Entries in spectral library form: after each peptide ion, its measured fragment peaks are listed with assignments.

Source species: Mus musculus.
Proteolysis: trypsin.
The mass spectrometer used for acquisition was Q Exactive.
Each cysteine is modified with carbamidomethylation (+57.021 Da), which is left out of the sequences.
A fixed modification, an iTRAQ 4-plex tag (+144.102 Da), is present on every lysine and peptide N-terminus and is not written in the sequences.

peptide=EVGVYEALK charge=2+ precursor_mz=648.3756
1) 291.215 [100%] (y1)
2) 430.242 [64%] (b3)
3) 274.152 [63%] (b1)
4) 767.443 [53%] (y5)
5) 529.311 [46%] (b4)
6) 475.336 [45%] (y3)
7) 404.299 [43%] (y2)
8) 246.157 [35%] (a1)
9) 923.533 [30%] (y7)
10) 1151.646 [30%]
11) 145.108 [28%] (whole tag)
12) 501.316 [25%] (a4)
13) 1022.603 [24%] (y8)
14) 604.380 [23%] (y4)
15) 373.220 [19%] (b2)
16) 175.119 [19%]
17) 821.417 [17%] (b6)
18) 533.316 [17%]
19) 136.076 [16%] (Imm-Y)
20) 378.255 [16%]
21) 110.071 [16%]
22) 892.454 [14%] (b7)
23) 537.242 [13%]
24) 692.377 [13%] (b5)
25) 584.352 [12%]
26) 364.150 [11%] (YEA internal)
27) 303.120 [11%]
28) 293.113 [10%] (YE internal)
29) 900.514 [10%]
30) 120.081 [10%]
31) 866.512 [9%] (y6)
32) 1150.599 [9%]
33) 586.369 [8%] (y4-H2O)
34) 341.175 [8%]
35) 345.225 [8%] (a2)
36) 228.182 [6%]
37) 787.413 [6%]
38) 1133.642 [6%]
39) 402.247 [6%] (a3)
40) 145.113 [6%]
41) 631.318 [6%]
42) 364.258 [6%]
43) 764.320 [6%]
44) 639.372 [6%] (parent-H2O^2+)
45) 163.118 [5%]
46) 786.410 [5%]
47) 664.381 [5%] (a5)
48) 158.092 [5%]
49) 745.404 [5%]
50) 803.468 [5%]
51) 359.170 [5%]
52) 589.331 [5%]
53) 260.136 [4%]
54) 240.088 [4%]
55) 530.392 [4%]
56) 1088.595 [4%]
57) 950.525 [4%]
58) 419.273 [4%]
59) 449.204 [4%] (GVYE internal)
60) 388.196 [4%]
61) 702.416 [4%]
62) 246.192 [4%]
63) 603.322 [3%]
64) 1021.559 [3%]
65) 744.400 [3%]
66) 520.240 [3%]
67) 689.359 [3%]
68) 413.790 [3%]
69) 793.422 [3%] (a6)
70) 630.331 [3%]
71) 778.390 [3%]
72) 454.278 [3%]
73) 301.199 [3%]
74) 129.102 [3%]
75) 490.263 [3%]
76) 101.071 [3%]
77) 367.197 [3%]
78) 305.160 [3%]
79) 499.302 [3%]
80) 159.091 [3%]
81) 462.299 [3%]
82) 422.256 [3%]
83) 357.176 [3%]
84) 102.055 [3%] (Imm-E)
85) 290.212 [3%]
86) 431.322 [3%]
87) 516.291 [3%]
88) 623.339 [3%]
89) 534.301 [3%]
90) 987.524 [2%] (b8-H2O)
91) 755.502 [2%]
92) 561.301 [2%]
93) 509.247 [2%]
94) 362.253 [2%]
95) 226.118 [2%]
96) 188.151 [2%]
97) 492.245 [2%]
98) 501.279 [2%]
99) 265.118 [2%] (YE-CO internal)
100) 256.165 [2%] (VGV internal)
Probability correct: 99%

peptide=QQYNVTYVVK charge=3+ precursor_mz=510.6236
1) 291.215 [100%] (y1)
2) 392.262 [60%]
3) 389.739 [55%]
4) 617.358 [55%]
5) 390.283 [54%] (y2)
6) 446.280 [48%]
7) 136.076 [43%] (Imm-Y)
8) 678.333 [42%] (b4)
9) 432.283 [32%]
10) 375.741 [32%]
11) 778.471 [25%]
12) 145.108 [23%] (whole tag)
13) 489.352 [22%] (y3)
14) 891.556 [21%]
15) 496.312 [20%]
16) 875.515 [20%]
17) 175.119 [20%]
18) 691.387 [19%]
19) 454.794 [19%]
20) 652.417 [19%] (y4)
21) 503.295 [19%]
22) 478.245 [17%]
23) 401.226 [16%] (b2)
24) 564.290 [16%] (b3)
25) 777.401 [15%] (b5)
26) 110.071 [14%]
27) 518.354 [14%]
28) 101.071 [13%] (Imm-Q)
29) 860.439 [13%] (b6-H2O)
30) 237.123 [10%]
31) 374.251 [10%]
32) 260.137 [10%]
33) 608.845 [9%]
34) 876.438 [9%]
35) 634.365 [9%]
36) 251.659 [8%]
37) 235.144 [8%]
38) 863.560 [8%]
39) 243.145 [8%]
40) 273.167 [8%] (b1)
41) 1019.618 [8%]
42) 201.123 [8%]
43) 120.081 [7%]
44) 228.182 [7%]
45) 186.087 [7%]
46) 874.504 [7%]
47) 750.479 [7%]
48) 674.360 [7%]
49) 673.375 [7%]
50) 402.248 [7%]
51) 183.113 [6%]
52) 271.656 [6%]
53) 559.843 [6%]
54) 753.465 [6%] (y5)
55) 246.157 [6%]
56) 811.381 [6%]
57) 263.141 [6%]
58) 301.199 [6%]
59) 259.680 [5%]
60) 485.283 [5%]
61) 502.310 [5%]
62) 185.092 [5%]
63) 325.151 [5%]
64) 746.399 [5%]
65) 159.091 [5%]
66) 1233.705 [5%]
67) 762.424 [5%]
68) 343.160 [5%]
69) 129.066 [4%]
70) 348.237 [4%]
71) 265.118 [4%]
72) 878.445 [4%] (b6)
73) 258.194 [4%]
74) 276.167 [4%]
75) 536.296 [4%] (a3)
76) 577.339 [4%]
77) 1089.607 [4%]
78) 405.258 [4%]
79) 280.660 [4%]
80) 246.193 [4%]
81) 213.086 [4%]
82) 211.108 [4%]
83) 289.212 [4%]
84) 158.092 [4%]
85) 261.123 [4%]
86) 215.102 [4%]
87) 422.210 [4%]
88) 761.428 [3%]
89) 616.352 [3%]
90) 716.359 [3%]
91) 272.148 [3%]
92) 242.150 [3%]
93) 749.403 [3%] (a5)
94) 163.119 [3%]
95) 487.302 [3%]
96) 649.344 [3%]
97) 537.337 [3%]
98) 775.404 [3%]
99) 656.315 [3%]
100) 431.215 [3%]
Probability correct: 99%

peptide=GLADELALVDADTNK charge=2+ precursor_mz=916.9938
1) 501.279 [100%] (b4)
2) 630.322 [68%] (b5)
3) 506.305 [44%] (y3)
4) 291.215 [36%] (y1)
5) 386.252 [35%] (b3)
6) 315.214 [34%] (b2)
7) 202.130 [32%] (b1)
8) 743.406 [30%] (b6)
9) 814.443 [30%] (b7)
10) 405.258 [22%] (y2)
11) 692.369 [22%] (y5)
12) 287.220 [21%] (a2)
13) 145.108 [17%] (whole tag)
14) 807.396 [16%] (y6)
15) 602.327 [14%] (a5)
16) 621.333 [12%] (y4)
17) 174.134 [11%] (a1)
18) 228.182 [9%]
19) 906.464 [9%] (y7)
20) 358.257 [9%] (a3)
21) 388.231 [7%] (y2-NH3)
22) 715.410 [7%] (a6)
23) 1090.584 [7%] (y9)
24) 1019.548 [7%] (y8)
25) 927.526 [5%] (b8)
26) 403.278 [5%]
27) 429.197 [5%] (LADE internal)
28) 245.076 [4%] (DE internal)
29) 489.277 [4%] (y3-NH3)
30) 462.279 [4%]
31) 185.128 [4%] (LA internal)
32) 674.360 [3%] (y5-H2O)
33) 358.160 [3%] (DEL internal)
34) 790.373 [3%] (y6-NH3)
35) 149.636 [3%]
36) 488.297 [3%] (y3-H2O)
37) 187.071 [3%] (AD internal)
38) 500.236 [3%]
39) 1203.669 [3%] (y10)
40) 316.114 [3%] (ADE internal)
41) 789.384 [3%] (y6-H2O)
42) 246.193 [2%]
43) 314.170 [2%] (ELA internal)
44) 675.339 [2%] (y5-NH3)
45) 314.230 [2%]
46) 175.119 [2%]
47) 149.614 [2%]
48) 157.133 [2%] (LA-CO internal)
49) 612.311 [2%] (b5-H2O)
50) 300.155 [2%] (LAD internal)
51) 178.209 [2%]
52) 604.311 [2%] (y4-NH3)
53) 149.647 [2%]
54) 302.098 [2%] (DAD internal)
55) 796.431 [2%] (b7-H2O)
56) 889.442 [2%] (y7-NH3)
57) 1073.572 [2%]
58) 371.202 [2%]
59) 110.071 [2%]
60) 301.200 [2%]
61) 401.166 [2%] (VDAD internal)
62) 629.326 [2%]
63) 243.133 [2%] (EL internal)
64) 440.205 [2%]
65) 136.075 [2%]
66) 1332.713 [2%] (y11)
67) 328.186 [2%] (LVD internal)
68) 725.395 [2%] (b6-H2O)
69) 217.082 [2%] (DT internal)
70) 403.146 [1%] (DADT internal)
71) 697.398 [1%]
72) 500.277 [1%]
73) 1001.535 [1%] (y8-H2O)
74) 676.351 [1%]
75) 1026.600 [1%] (b9)
76) 185.164 [1%] (LV-CO internal)
77) 888.457 [1%] (y7-H2O)
78) 101.087 [1%]
79) 278.175 [1%]
80) 215.102 [1%] (VD internal)
81) 213.159 [1%] (LV internal)
82) 399.223 [1%] (ALVD internal)
83) 385.135 [1%]
84) 786.447 [1%] (a7)
85) 542.279 [1%]
86) 362.203 [1%]
87) 340.148 [1%] (DEL-H2O internal)
88) 416.225 [1%]
89) 461.283 [1%]
90) 259.151 [1%]
91) 647.350 [1%]
92) 899.537 [1%] (a8)
93) 1141.622 [1%] (b10)
Probability correct: 99%

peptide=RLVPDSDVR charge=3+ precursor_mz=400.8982
1) 274.187 [100%] (y2)
2) 175.119 [80%] (y1)
3) 243.188 [30%]
4) 193.654 [29%]
5) 291.215 [27%]
6) 151.109 [23%] (b1^2+)
7) 485.368 [22%] (a3)
8) 145.109 [22%] (whole tag)
9) 110.071 [19%]
10) 198.107 [18%]
11) 158.092 [17%] (y1-NH3)
12) 513.363 [17%] (b3)
13) 207.159 [16%]
14) 363.225 [15%] (b5^2+)
15) 591.274 [14%] (y5)
16) 476.246 [13%] (y4)
17) 262.151 [12%]
18) 657.348 [12%]
19) 301.213 [12%] (b1)
20) 207.651 [11%] (b2^2+)
21) 459.269 [11%]
22) 397.268 [10%] (b2-NH3)
23) 414.294 [10%] (b2)
24) 688.327 [10%] (y6)
25) 163.118 [10%]
26) 257.161 [9%] (y2-NH3)
27) 284.184 [9%]
28) 213.087 [9%] (PD internal)
29) 257.185 [9%] (b3^2+)
30) 496.337 [8%] (b3-NH3)
31) 381.237 [8%]
32) 415.146 [8%] (PDSD internal)
33) 725.443 [7%] (b5)
34) 529.289 [7%]
35) 136.076 [7%]
36) 312.178 [7%]
37) 255.145 [7%]
38) 137.111 [6%]
39) 372.273 [6%]
40) 120.081 [6%]
41) 386.299 [6%] (a2)
42) 159.091 [6%]
43) 228.182 [6%]
44) 369.274 [6%]
45) 491.298 [5%]
46) 233.056 [5%]
47) 185.092 [5%] (PD-CO internal)
48) 161.104 [5%]
49) 362.252 [5%]
50) 382.219 [5%]
51) 142.098 [5%]
52) 413.311 [5%]
53) 112.087 [5%] (Imm-R-NH3)
54) 303.179 [5%]
55) 420.257 [5%]
56) 201.114 [5%]
57) 383.205 [5%]
58) 305.712 [5%] (b4^2+)
59) 244.178 [4%]
60) 441.219 [4%]
61) 200.111 [4%]
62) 388.232 [4%]
63) 289.163 [4%]
64) 272.171 [4%]
65) 180.063 [4%]
66) 464.256 [4%] (b7^2+)
67) 300.119 [4%] (PDS internal)
68) 365.194 [4%]
69) 232.141 [4%]
70) 157.109 [4%] (y1-H2O)
71) 655.300 [4%]
72) 159.113 [4%]
73) 658.397 [3%]
74) 586.308 [3%]
75) 475.337 [3%]
76) 418.995 [3%]
77) 273.169 [3%]
78) 389.212 [3%] (y3)
79) 130.066 [3%]
80) 374.252 [3%]
81) 183.149 [3%]
82) 282.168 [3%]
83) 627.321 [3%]
84) 318.093 [3%] (DSD internal)
85) 187.108 [3%]
86) 357.262 [3%]
87) 468.343 [3%]
88) 259.188 [3%]
89) 164.130 [3%]
90) 397.134 [3%]
91) 162.135 [3%]
92) 208.108 [3%]
93) 300.083 [3%] (DSD-H2O internal)
94) 418.205 [3%]
95) 249.098 [3%]
96) 258.193 [3%]
97) 516.295 [3%]
98) 366.176 [2%]
99) 606.321 [2%]
100) 246.194 [2%]
Probability correct: 99%

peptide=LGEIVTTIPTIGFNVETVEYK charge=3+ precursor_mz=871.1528
1) 557.342 [100%] (b4)
2) 840.495 [72%] (b7-H2O)
3) 444.257 [70%] (b3)
4) 291.215 [68%] (y1)
5) 454.278 [67%] (y2)
6) 656.410 [62%] (b5)
7) 822.485 [53%]
8) 120.081 [52%] (Imm-F)
9) 953.579 [39%] (b8-H2O)
10) 912.480 [38%] (y6)
11) 583.321 [36%] (y3)
12) 739.449 [36%] (b6-H2O)
13) 783.437 [32%] (y5)
14) 136.076 [29%] (Imm-Y)
15) 199.108 [26%] (PT internal)
16) 181.097 [26%] (PT-H2O internal)
17) 682.389 [21%] (y4)
18) 565.309 [20%] (y3-H2O)
19) 858.508 [19%] (b7)
20) 757.458 [18%] (b6)
21) 110.071 [18%]
22) 171.113 [18%] (IG internal)
23) 145.108 [17%] (whole tag)
24) 529.347 [17%] (a4)
25) 796.469 [14%]
26) 1011.551 [13%] (y7)
27) 159.092 [13%]
28) 175.119 [12%]
29) 411.746 [12%]
30) 894.469 [12%] (y6-H2O)
31) 720.391 [11%]
32) 369.213 [11%] (PTIG internal)
33) 201.123 [10%] (VT internal)
34) 294.181 [10%] (TIP-H2O internal)
35) 416.263 [10%] (a3)
36) 258.193 [10%] (b1)
37) 1125.589 [9%] (y8)
38) 420.752 [9%]
39) 814.483 [8%]
40) 1329.689 [8%] (y10)
41) 229.118 [8%] (VE internal)
42) 262.118 [8%] (FN internal)
43) 319.140 [8%] (GFN internal)
44) 163.118 [8%]
45) 418.208 [8%] (GFNV internal)
46) 167.081 [8%]
47) 388.267 [8%]
48) 971.597 [8%] (b8)
49) 227.103 [7%]
50) 214.119 [7%] (NV internal)
51) 213.087 [7%] (ET-H2O internal)
52) 312.155 [7%] (VET-H2O internal)
53) 630.328 [7%] (PTIGFN internal)
54) 185.092 [7%]
55) 177.102 [7%] (GF-CO internal)
56) 183.149 [7%] (IP-CO internal)
57) 197.128 [7%] (TI-H2O internal)
58) 628.414 [7%] (a5)
59) 477.295 [6%]
60) 404.299 [6%]
61) 186.124 [6%] (NV-CO internal)
62) 729.391 [6%]
63) 330.165 [6%] (VET internal)
64) 488.287 [6%]
65) 226.118 [6%]
66) 256.129 [6%]
67) 133.043 [6%]
68) 819.398 [5%]
69) 1272.660 [5%] (y9)
70) 228.182 [5%]
71) 215.139 [5%] (TI internal)
72) 212.103 [5%]
73) 315.215 [5%] (b2)
74) 230.198 [5%] (a1)
75) 238.118 [5%]
76) 169.097 [5%]
77) 173.128 [4%] (VT-CO internal)
78) 183.112 [4%] (VT-H2O internal)
79) 854.448 [4%]
80) 205.097 [4%] (GF internal)
81) 187.144 [4%] (TI-CO internal)
82) 312.192 [4%] (TIP internal)
83) 211.144 [4%] (IP internal)
84) 585.348 [4%]
85) 370.226 [4%]
86) 284.196 [4%]
87) 459.269 [4%]
88) 228.134 [4%]
89) 438.283 [4%]
90) 231.097 [4%] (ET internal)
91) 169.133 [4%]
92) 104.053 [4%]
93) 251.102 [4%]
94) 155.081 [4%]
95) 555.339 [4%]
96) 943.596 [4%] (a8)
97) 195.076 [4%]
98) 242.149 [4%]
99) 216.097 [4%]
100) 102.055 [4%] (Imm-E)
Probability correct: 99%

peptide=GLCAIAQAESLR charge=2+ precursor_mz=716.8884
1) 1288.667 [100%]
2) 175.119 [77%] (y1)
3) 774.410 [74%] (y7)
4) 546.283 [73%] (b4)
5) 291.215 [61%]
6) 1118.563 [53%] (y10)
7) 475.246 [46%] (b3)
8) 887.495 [45%] (y8)
9) 958.534 [45%] (y9)
10) 202.130 [43%] (b1)
11) 574.331 [39%]
12) 1087.533 [36%]
13) 659.368 [34%] (b5)
14) 664.362 [33%]
15) 136.076 [32%]
16) 145.108 [32%] (whole tag)
17) 315.215 [31%] (b2)
18) 663.359 [30%]
19) 375.235 [29%] (y3)
20) 404.299 [27%]
21) 287.220 [27%] (a2)
22) 544.771 [27%]
23) 593.326 [27%]
24) 133.043 [26%] (Imm-C(cam))
25) 592.321 [26%]
26) 461.247 [25%]
27) 384.236 [25%]
28) 120.081 [24%]
29) 626.325 [24%]
30) 447.250 [23%] (a3)
31) 581.251 [23%]
32) 1231.646 [23%] (y11)
33) 544.272 [21%]
34) 226.119 [21%]
35) 730.404 [21%] (b6)
36) 703.374 [20%] (y6)
37) 455.274 [19%]
38) 517.384 [19%]
39) 835.490 [18%]
40) 1060.601 [17%]
41) 834.484 [17%]
42) 158.093 [17%] (y1-NH3)
43) 575.318 [17%] (y5)
44) 687.415 [17%]
45) 174.134 [17%] (a1)
46) 110.071 [16%]
47) 422.216 [15%]
48) 628.355 [15%]
49) 518.288 [14%] (a4)
50) 803.440 [13%]
51) 342.111 [13%]
52) 609.302 [13%]
53) 536.284 [12%]
54) 825.536 [12%]
55) 858.462 [11%] (b7)
56) 945.521 [11%]
57) 169.134 [11%]
58) 451.237 [11%]
59) 303.178 [11%]
60) 163.118 [11%]
61) 507.302 [11%]
62) 314.680 [10%]
63) 373.188 [10%]
64) 313.174 [10%]
65) 694.334 [10%]
66) 232.075 [9%]
67) 741.439 [9%]
68) 1059.592 [9%]
69) 259.140 [9%]
70) 535.301 [9%]
71) 616.451 [9%]
72) 1141.570 [8%]
73) 198.107 [8%]
74) 271.177 [8%] (y2-NH3)
75) 200.103 [8%]
76) 345.227 [8%]
77) 607.321 [8%] (y11-H2O^2+)
78) 686.347 [8%] (y6-NH3)
79) 358.208 [7%] (y3-NH3)
80) 437.241 [7%]
81) 603.306 [7%]
82) 600.359 [7%]
83) 631.372 [7%] (a5)
84) 405.732 [7%]
85) 859.476 [7%]
86) 1015.553 [7%]
87) 685.364 [7%] (y6-H2O)
88) 288.203 [7%] (y2)
89) 662.297 [7%]
90) 357.226 [7%] (y3-H2O)
91) 325.085 [7%]
92) 197.129 [7%]
93) 944.512 [7%]
94) 145.114 [6%]
95) 347.103 [6%]
96) 345.159 [6%] (LCA internal)
97) 567.305 [6%]
98) 268.166 [6%]
99) 173.129 [6%]
100) 611.328 [6%]
Probability correct: 99%